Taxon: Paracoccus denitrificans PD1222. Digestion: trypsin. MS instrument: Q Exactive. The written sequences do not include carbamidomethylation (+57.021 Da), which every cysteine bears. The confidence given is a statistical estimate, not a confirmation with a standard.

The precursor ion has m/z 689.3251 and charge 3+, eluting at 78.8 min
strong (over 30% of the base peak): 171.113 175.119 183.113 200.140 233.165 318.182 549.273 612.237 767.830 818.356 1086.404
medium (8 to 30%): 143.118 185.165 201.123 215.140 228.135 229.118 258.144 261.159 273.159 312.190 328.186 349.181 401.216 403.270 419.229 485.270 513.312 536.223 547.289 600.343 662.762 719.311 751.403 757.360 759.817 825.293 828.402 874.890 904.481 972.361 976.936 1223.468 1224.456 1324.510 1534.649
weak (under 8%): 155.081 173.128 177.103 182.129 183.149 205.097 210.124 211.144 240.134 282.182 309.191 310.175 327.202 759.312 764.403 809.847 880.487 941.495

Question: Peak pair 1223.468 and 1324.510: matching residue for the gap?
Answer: That is a gap of 101.042, so it matches threonine (T) (residue mass 101.048).

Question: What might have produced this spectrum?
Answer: IGFITPLTHNFCESCNR - 99%

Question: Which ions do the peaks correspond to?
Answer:
| m/z | ion |
|---|---|
| 767.83 | y12^2+ |
| 818.36 | y13^2+ |
| 318.18 | b3 |
| 1086.40 | y8 |
| 175.12 | y1 |
| 171.11 | b2 |
| 233.17 | internal-FI-CO |
| 612.24 | y9^2+ |
| 662.76 | y10^2+ |
| 1223.47 | y9 |
| 1534.65 | y12 |
| 825.29 | y6 |
| 1324.51 | y10 |
| 215.14 | internal-IT |
| 976.94 | y16^2+ |
| 972.36 | y7 |
| 143.12 | a2 |
| 261.16 | internal-FI |
| 419.23 | internal-GFIT |
| 874.89 | y14^2+ |
| 536.22 | y4 |
| 312.19 | internal-ITP |
| 757.36 | b13-NH3^2+ |
| 759.82 | y12-NH3^2+ 13C |
| 719.31 | y11^2+ |
| 183.15 | internal-PL-CO |
| 759.31 | y12-NH3^2+ |
| 809.85 | y13-NH3^2+ |
| 205.10 | internal-GF |
| 211.14 | internal-PL |
| 177.10 | internal-GF-CO |